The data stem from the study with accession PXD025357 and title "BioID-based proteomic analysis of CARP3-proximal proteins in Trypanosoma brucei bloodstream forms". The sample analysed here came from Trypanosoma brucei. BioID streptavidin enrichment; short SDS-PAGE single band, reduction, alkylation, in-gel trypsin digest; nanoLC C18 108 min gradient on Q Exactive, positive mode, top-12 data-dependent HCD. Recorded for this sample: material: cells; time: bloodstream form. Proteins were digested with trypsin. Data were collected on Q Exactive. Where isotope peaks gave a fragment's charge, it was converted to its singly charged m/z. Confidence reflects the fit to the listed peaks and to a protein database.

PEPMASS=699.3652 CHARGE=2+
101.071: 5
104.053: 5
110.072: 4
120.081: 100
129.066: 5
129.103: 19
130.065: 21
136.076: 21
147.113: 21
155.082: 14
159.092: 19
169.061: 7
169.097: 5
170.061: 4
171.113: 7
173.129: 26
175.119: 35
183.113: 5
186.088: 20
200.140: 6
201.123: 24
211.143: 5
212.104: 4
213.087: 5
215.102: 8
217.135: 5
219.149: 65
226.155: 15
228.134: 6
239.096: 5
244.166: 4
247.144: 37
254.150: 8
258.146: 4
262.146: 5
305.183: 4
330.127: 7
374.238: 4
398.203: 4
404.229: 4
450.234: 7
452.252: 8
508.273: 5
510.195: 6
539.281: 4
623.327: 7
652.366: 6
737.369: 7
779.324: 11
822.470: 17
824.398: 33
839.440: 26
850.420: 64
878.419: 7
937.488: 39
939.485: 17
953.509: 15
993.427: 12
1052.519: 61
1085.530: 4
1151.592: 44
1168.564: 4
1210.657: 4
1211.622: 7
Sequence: FVVDLSNWYVR, probability 0.99
PTMs: none; Molecular formula: C67H96N16O17; Backbone bonds with an ion: 7 of 10; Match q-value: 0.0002; Protein: isoleucine--tRNA ligase (Tb10.6k15.1220, Q38A55); Precursor neutral mass: 1396.716 Da
Fragment matches: {"Imm-F": 120.08, "a2": 219.15, "y8": 1052.52, "y9": 1151.59, "y7": 937.49, "b2": 247.14, "y1": 175.12, "y6": 824.40, "int LS-CO": 173.13, "int LS": 201.12, "Imm-Y": 136.08, "Imm-W": 159.09, "int VD": 215.10, "y4": 623.33, "y5": 737.37, "int LS-H2O": 183.11}